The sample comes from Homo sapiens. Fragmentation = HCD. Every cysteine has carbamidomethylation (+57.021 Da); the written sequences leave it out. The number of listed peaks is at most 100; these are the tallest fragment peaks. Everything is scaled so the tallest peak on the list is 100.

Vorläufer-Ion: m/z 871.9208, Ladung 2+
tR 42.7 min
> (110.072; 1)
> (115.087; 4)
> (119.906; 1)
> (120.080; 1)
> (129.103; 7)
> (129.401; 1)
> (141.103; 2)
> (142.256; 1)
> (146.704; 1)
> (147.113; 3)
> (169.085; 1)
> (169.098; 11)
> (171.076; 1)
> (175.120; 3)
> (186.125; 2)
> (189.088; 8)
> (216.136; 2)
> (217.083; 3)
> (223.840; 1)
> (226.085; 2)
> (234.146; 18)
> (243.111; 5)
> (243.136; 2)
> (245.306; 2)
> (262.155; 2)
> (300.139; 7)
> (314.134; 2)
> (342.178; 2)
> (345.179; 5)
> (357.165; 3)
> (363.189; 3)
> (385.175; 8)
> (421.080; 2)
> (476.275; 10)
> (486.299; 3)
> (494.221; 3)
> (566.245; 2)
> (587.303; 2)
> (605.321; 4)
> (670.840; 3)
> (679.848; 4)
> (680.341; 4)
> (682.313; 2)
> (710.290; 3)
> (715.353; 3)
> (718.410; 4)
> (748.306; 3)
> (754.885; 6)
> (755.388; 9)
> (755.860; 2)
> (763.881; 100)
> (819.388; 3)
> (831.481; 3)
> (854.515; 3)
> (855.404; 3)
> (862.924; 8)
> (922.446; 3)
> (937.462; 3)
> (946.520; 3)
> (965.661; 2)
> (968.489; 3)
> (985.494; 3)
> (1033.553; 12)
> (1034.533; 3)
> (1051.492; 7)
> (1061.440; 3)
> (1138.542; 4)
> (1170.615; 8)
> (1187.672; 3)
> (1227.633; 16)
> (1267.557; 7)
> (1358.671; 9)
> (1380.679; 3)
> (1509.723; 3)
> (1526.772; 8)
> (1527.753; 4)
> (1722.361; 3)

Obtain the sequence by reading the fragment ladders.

The precursor appears at m/z 871.9208 with charge 2+; its neutral mass is 1741.827 Da.

y-ion ladder, read starting at the C-terminus, from H2O plus a proton (19.018):
y1 147.113: +128.095 = K
y2 234.146: +87.033 = S
y3 363.189: +129.043 = E
y4 476.275: +113.086 = L/I
y5 605.321: +129.046 = E
y6 718.410: +113.089 = L/I
y7 831.481: +113.071 = L/I
y8 946.520: +115.039 = D
y9 1033.553: +87.033 = S
y10 1170.615: +137.062 = H
y11 1227.633: +57.018 = G
y12 1358.671: +131.038 = M
y14 1526.772: +168.101 = a gap, perhaps A + P
Taking the last y ion from MH+ leaves 216.06 = a gap, perhaps D + T, or E + S

From the N-terminus, the b series, with one proton (1.007) as its origin:
b2 217.083: +216.076 = a gap, perhaps D + T, or E + S
b3 314.134: +97.051 = P
b4 385.175: +71.041 = A
b ion 710.290: +325.115 = unidentified residues
b ion 1267.557: +557.267 = unidentified residues

Result: <gap 216.076>PAMGHSDLLELESK, incomplete where a mass is shown. Leu and Ile weigh the same, so both are written L.

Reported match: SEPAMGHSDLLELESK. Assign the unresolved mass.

SE weighs 216.075, for the gap of 216.076.
The peptide's calculated mass is 1741.819 Da.

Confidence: 0.99
Matched peaks:
  110.072 imm. H
  129.103 y(1)-H2O
  141.103 int(PA-CO)
  147.113 y(1)
  169.098 int(PA)
  189.088 a(2)
  216.136 y(2)-H2O
  217.083 b(2)
  234.146 y(2)
  243.136 int(LE)
  300.139 int(PAM)
  314.134 b(3)
  345.179 y(3)-H2O
  363.189 y(3)
  385.175 b(4)
  476.275 y(4)
  494.221 int(PAMGH)
  587.303 y(5)-H2O
  605.321 y(5)
  670.840 y(12)-H2O++
  679.848 y(12)++
  710.290 b(7)
  715.353 y(13)++
  718.410 y(6)
  754.885 y(14)-H2O++
  755.388 y(14)-H2O++ isotope
  763.881 y(14)++
  819.388 y(15)-H2O++
  831.481 y(7)
  862.924 prec-H2O++
  946.520 y(8)
  1033.553 y(9)
  1138.542 b(11)
  1170.615 y(10)
  1227.633 y(11)
  1267.557 b(12)
  1358.671 y(12)
  1380.679 b(13)
  1509.723 y(14)-NH3
  1526.772 y(14)